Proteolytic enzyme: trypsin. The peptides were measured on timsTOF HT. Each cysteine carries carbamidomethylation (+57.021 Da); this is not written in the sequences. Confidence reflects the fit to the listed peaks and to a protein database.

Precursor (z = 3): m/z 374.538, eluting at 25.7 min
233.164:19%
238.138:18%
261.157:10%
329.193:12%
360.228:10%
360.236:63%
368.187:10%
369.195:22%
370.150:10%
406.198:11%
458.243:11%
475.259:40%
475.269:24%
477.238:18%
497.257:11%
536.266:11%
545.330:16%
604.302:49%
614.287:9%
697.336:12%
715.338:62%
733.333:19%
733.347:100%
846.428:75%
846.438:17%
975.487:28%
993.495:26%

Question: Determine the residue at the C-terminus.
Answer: Residue: arginine (R).

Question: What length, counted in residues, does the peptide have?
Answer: It contains 9 residues.

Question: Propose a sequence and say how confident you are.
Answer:
* KFLEEN(deam)GKR (99%)

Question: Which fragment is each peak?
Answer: 360.236 = y3, 475.259 = y4, 238.138 = y4++, 604.302 = y5, 733.347 = y6, 846.428 = y7, 993.495 = y8, 497.257 = y8++, 458.243 = y4-NH3, 715.338 = y6-H2O, 975.487 = y8-H2O, 233.164 = internal FL-CO, 261.157 = internal FL

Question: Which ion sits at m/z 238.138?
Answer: The peak at m/z 238.138 is assigned to y4++, which represents the last 4 residues (NGKR), charge 2+.

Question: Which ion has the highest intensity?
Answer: The peak at m/z 733.347 is y6: the last 6 residues (EENGKR), charge 1+.